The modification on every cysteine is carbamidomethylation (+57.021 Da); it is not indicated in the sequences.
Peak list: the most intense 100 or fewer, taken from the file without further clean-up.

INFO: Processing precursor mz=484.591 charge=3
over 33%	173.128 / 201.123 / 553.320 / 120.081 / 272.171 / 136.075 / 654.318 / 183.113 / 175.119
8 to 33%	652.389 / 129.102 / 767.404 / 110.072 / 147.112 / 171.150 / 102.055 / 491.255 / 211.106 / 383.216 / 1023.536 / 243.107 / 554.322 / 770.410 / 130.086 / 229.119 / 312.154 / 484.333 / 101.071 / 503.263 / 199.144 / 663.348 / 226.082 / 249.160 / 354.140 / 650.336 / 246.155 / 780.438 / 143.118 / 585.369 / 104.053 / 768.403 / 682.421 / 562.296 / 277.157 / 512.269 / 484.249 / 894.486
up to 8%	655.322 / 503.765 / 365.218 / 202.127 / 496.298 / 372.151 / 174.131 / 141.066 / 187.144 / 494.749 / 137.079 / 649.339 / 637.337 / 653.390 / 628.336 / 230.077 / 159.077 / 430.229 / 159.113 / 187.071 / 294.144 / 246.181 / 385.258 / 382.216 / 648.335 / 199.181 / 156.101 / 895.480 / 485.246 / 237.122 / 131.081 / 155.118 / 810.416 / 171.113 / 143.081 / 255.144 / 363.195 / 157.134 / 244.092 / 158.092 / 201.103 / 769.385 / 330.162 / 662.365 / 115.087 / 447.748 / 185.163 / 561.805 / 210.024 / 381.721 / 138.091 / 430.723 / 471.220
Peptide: EVTVENQVGLHAR
Confidence: 0.99
Other contenders: nothing close
Chemical formula: C61H102N20O21
Monoisotopic mass: 1450.7528 Da
Intensity explained: 38%
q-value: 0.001
Observed mass: 1450.751 Da
Stretches of unproven order: E1-V2
Ion assignments: 175.119 y1, 246.155 y2, 383.216 y3, 496.298 y4, 553.320 y5, 652.389 y6, 780.438 y7, 894.486 y8, 447.748 y8(2+), 1023.536 y9, 512.269 y9(2+), 561.805 y10(2+), 229.119 b2, 330.162 b3, 158.092 y1-17, 382.216 y7-17(2+), 503.263 y9-18(2+), 211.106 b2-18, 312.154 b3-18, 102.055 a1, 201.123 a2, 354.140 int. ENQ-18, 372.151 int. ENQ, 471.220 int. VENQ, 101.071 immonium Q, 110.072 immonium H, 202.127 a2 M+1, 503.765 y9-18(2+) M+1, 554.322 y5 M+1, 653.390 y6 M+1

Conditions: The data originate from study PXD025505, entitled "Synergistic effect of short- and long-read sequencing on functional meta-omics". Experimental condition: organism: human gut metagenome; material: feces; clinical group: healthy; extract: protein fraction from sequential DNA/RNA/protein extraction, in-gel tryptic digest. enzyme=trypsin. MS/MS acquired on Q Exactive HF.